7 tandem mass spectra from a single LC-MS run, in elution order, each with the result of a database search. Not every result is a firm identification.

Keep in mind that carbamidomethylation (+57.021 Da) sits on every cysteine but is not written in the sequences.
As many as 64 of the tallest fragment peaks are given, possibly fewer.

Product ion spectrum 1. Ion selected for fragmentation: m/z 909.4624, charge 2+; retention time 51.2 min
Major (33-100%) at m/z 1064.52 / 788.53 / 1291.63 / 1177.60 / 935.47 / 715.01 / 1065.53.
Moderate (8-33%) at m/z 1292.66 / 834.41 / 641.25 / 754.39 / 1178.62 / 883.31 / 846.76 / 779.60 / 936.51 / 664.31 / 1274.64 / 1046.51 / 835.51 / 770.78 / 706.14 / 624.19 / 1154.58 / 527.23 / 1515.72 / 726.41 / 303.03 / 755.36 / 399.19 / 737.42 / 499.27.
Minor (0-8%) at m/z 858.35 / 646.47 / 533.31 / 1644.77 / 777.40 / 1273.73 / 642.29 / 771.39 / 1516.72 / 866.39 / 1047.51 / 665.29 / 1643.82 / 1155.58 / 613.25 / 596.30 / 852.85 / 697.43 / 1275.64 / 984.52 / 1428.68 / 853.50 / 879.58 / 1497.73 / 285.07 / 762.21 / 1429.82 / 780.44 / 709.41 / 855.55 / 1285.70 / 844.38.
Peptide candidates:
* LEFHNIETGIMTEKR [almost certain]
Theoretical neutral mass: 1816.9142 Da
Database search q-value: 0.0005
Marked peaks:
* 303.03 = y2
* 533.31 = y4
* 664.31 = y5
* 777.40 = y6
* 834.41 = y7
* 935.47 = y8
* 1064.52 = y9
* 1177.60 = y10
* 1291.63 = y11
* 1428.68 = y12
* 715.01 = y12++
* 788.53 = y13++
* 852.85 = y14++
* 527.23 = b4
* 641.25 = b5
* 754.39 = b6
* 883.31 = b7
* 984.52 = b8
* 1154.58 = b10
* 1285.70 = b11
* 1515.72 = b13
* 1643.82 = b14
* 1046.51 = y9-H2O
* 1273.73 = y11-H2O
* 1274.64 = y11-NH3
* 779.60 = y13-H2O++
* 624.19 = b5-NH3
* 737.42 = b6-NH3
* 866.39 = b7-NH3
* 1497.73 = b13-H2O
* 499.27 = a4
* 613.25 = a5
* 726.41 = a6
* 642.29 = b5 M+1
* 665.29 = y5 M+1
* 755.36 = b6 M+1
* 835.51 = y7 M+1
* 936.51 = y8 M+1
* 1065.53 = y9 M+1
* 1155.58 = b10 M+1
* 1178.62 = y10 M+1
* 1275.64 = y11-NH3 M+1
* 1292.66 = y11 M+1
* 1429.82 = y12 M+1
* 1516.72 = b13 M+1
* 1644.77 = b14 M+1

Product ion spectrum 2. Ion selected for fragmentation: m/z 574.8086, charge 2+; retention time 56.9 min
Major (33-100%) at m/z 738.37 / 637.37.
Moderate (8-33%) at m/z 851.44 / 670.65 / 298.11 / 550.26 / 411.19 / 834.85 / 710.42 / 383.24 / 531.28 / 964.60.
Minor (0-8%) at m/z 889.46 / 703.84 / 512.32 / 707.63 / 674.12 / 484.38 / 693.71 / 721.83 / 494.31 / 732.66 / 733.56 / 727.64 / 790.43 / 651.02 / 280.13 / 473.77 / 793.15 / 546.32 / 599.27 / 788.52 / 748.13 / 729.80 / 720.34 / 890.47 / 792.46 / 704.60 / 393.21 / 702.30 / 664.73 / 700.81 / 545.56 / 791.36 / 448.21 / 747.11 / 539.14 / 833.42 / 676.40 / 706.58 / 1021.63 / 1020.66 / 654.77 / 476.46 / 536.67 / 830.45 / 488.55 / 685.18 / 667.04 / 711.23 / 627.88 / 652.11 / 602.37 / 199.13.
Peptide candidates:
* SPLITSPMFR [almost certain]
Theoretical neutral mass: 1147.6060 Da
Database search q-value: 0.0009
Marked peaks:
* 550.26 = y4
* 637.37 = y5
* 738.37 = y6
* 851.44 = y7
* 964.60 = y8
* 531.28 = y9++
* 298.11 = b3
* 411.19 = b4
* 512.32 = b5
* 599.27 = b6
* 720.34 = y6-H2O
* 833.42 = y7-H2O
* 280.13 = b3-H2O
* 393.21 = b4-H2O
* 494.31 = b5-H2O
* 383.24 = a4

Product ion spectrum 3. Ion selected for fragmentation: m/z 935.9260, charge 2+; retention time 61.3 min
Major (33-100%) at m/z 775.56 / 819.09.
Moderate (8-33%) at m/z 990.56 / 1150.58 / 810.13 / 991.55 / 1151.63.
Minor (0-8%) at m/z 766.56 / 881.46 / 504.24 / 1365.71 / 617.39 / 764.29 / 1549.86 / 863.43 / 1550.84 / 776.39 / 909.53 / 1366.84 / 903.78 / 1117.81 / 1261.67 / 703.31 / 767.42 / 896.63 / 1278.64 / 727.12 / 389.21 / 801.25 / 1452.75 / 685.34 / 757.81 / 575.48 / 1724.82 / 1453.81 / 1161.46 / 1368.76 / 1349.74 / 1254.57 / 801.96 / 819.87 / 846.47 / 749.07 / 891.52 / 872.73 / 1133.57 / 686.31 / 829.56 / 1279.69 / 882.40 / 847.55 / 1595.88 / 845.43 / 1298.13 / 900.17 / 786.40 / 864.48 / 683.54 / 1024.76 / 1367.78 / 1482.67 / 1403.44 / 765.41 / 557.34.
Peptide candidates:
* SFSPSSQCPEFLDLEK [almost certain]
Theoretical neutral mass: 1869.8455 Da
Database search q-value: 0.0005
Marked peaks:
* 389.21 = y3
* 504.24 = y4
* 617.39 = y5
* 990.56 = y8
* 1150.58 = y9
* 1278.64 = y10
* 1365.71 = y11
* 1452.75 = y12
* 727.12 = y12++
* 1549.86 = y13
* 775.56 = y13++
* 819.09 = y14++
* 881.46 = b8
* 1254.57 = b11
* 1482.67 = b13
* 1724.82 = b15
* 1261.67 = y10-NH3
* 766.56 = y13-H2O++
* 810.13 = y14-H2O++
* 703.31 = b7-H2O
* 863.43 = b8-H2O
* 864.48 = b8-H2O M+1
* 882.40 = b8 M+1
* 991.55 = y8 M+1
* 1151.63 = y9 M+1
* 1279.69 = y10 M+1
* 1366.84 = y11 M+1
* 1453.81 = y12 M+1
* 1550.84 = y13 M+1

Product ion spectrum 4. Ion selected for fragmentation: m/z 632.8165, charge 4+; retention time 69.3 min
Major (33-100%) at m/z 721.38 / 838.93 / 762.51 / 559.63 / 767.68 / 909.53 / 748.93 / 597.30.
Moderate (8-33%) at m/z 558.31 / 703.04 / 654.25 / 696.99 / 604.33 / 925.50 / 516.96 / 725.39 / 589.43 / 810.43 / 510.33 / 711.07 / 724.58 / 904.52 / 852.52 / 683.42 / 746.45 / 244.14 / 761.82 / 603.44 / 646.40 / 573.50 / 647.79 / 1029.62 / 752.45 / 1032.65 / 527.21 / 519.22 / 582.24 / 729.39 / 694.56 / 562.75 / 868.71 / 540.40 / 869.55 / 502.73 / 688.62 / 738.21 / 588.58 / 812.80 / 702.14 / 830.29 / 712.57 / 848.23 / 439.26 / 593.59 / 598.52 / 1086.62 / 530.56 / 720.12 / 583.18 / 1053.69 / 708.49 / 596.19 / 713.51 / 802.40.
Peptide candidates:
* NLDLKGDLYMAGLAQGM(ox)YSNLPK [almost certain]
Theoretical neutral mass: 2527.2451 Da
Marked peaks:
* 244.14 = y2
* 558.31 = y5
* 721.38 = y6
* 925.50 = y8
* 1053.69 = y9
* 647.79 = y12++
* 683.42 = y13++
* 748.93 = y14++
* 767.68 = y21+++
* 1032.65 = b9
* 516.96 = b9++
* 582.24 = b10++
* 646.40 = b12++
* 703.04 = b13++
* 802.40 = b15++
* 904.52 = b17++
* 1029.62 = b19++
* 1086.62 = b20++
* 439.26 = b4-NH3
* 852.52 = b8-NH3

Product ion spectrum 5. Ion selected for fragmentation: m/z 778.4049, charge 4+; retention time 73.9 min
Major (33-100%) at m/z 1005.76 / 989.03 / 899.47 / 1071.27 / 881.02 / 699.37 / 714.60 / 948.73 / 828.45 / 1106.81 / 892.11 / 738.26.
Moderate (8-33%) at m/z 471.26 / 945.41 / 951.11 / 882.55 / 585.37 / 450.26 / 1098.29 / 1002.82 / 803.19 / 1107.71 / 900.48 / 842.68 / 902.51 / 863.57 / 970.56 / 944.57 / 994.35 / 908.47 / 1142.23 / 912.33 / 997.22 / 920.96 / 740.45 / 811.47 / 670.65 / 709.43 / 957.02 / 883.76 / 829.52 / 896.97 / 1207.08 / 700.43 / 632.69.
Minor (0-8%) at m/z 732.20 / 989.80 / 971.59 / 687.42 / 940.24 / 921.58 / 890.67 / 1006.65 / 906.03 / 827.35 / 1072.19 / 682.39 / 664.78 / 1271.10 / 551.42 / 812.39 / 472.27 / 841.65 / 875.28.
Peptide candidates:
* LFQGQLSGLYYDGLKVLNMAAENNPNIK [almost certain]
Theoretical neutral mass: 3109.5907 Da
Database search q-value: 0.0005
Marked peaks:
* 471.26 = y4
* 585.37 = y5
* 699.37 = y6
* 828.45 = y7
* 899.47 = y8
* 450.26 = y8++
* 970.56 = y9
* 664.78 = y12++
* 714.60 = y13++
* 863.57 = y16++
* 920.96 = y17++
* 1002.82 = y18++
* 908.47 = y25+++
* 951.11 = y26+++
* 687.42 = b6
* 944.57 = b9
* 842.68 = b15++
* 892.11 = b16++
* 948.73 = b17++
* 1005.76 = b18++
* 1071.27 = b19++
* 1106.81 = b20++
* 1142.23 = b21++
* 1207.08 = b22++
* 682.39 = y6-NH3
* 811.47 = y7-NH3
* 472.27 = y4 M+1
* 700.43 = y6 M+1
* 812.39 = y7-NH3 M+1
* 829.52 = y7 M+1
* 900.48 = y8 M+1
* 971.59 = y9 M+1

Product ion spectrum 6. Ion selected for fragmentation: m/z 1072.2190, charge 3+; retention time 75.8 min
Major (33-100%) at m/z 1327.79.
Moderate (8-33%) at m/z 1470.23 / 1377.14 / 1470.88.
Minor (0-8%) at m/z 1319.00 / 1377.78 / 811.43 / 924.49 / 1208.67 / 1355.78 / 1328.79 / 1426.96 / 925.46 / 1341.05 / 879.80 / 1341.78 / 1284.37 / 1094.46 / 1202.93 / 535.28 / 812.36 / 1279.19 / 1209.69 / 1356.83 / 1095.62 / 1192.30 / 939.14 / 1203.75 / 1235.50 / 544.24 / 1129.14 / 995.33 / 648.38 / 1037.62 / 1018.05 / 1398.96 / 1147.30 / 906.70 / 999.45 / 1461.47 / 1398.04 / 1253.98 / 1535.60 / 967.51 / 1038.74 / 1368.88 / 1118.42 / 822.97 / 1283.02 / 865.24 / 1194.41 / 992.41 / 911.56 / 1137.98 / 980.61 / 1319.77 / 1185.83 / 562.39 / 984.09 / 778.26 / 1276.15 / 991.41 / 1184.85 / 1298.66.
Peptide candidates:
* YISVVPSSFIGHLQSLMFNGLLYIDLCK [highly likely]
Theoretical neutral mass: 3213.6607 Da
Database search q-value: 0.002
Marked peaks:
* 535.28 = y4
* 811.43 = y6
* 924.49 = y7
* 1208.67 = y10
* 1355.78 = y11
* 1377.14 = y24++
* 1470.23 = y26++
* 1202.93 = b22++
* 1284.37 = b23++
* 812.36 = y6 M+1
* 925.46 = y7 M+1
* 1209.69 = y10 M+1
* 1356.83 = y11 M+1

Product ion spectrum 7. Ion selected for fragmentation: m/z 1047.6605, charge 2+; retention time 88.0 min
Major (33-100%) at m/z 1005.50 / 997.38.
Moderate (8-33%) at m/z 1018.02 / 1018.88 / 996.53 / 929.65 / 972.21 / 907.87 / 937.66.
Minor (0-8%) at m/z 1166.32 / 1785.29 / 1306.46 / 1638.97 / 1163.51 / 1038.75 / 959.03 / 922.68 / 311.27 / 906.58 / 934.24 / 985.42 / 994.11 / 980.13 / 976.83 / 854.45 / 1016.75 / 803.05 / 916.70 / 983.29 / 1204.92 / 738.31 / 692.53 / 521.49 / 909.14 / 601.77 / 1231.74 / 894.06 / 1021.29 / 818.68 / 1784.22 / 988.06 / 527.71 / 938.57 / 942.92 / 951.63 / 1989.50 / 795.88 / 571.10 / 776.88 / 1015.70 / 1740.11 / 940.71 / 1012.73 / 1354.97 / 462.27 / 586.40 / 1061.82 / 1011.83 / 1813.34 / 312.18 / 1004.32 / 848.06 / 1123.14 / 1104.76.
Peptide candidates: no confident match

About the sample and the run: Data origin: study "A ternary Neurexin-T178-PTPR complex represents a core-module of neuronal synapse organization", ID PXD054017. The study's record names Mus musculus and Rattus norvegicus. Sample conditions: material: brain membrane fraction; treatment: affinity purification with anti-NRX3; method: Orbitrap Elite, CID top10. Cleaved with trypsin. Fragmentation was carried out by CID. Low-resolution MS/MS; allow 0.5 m/z on fragment masses.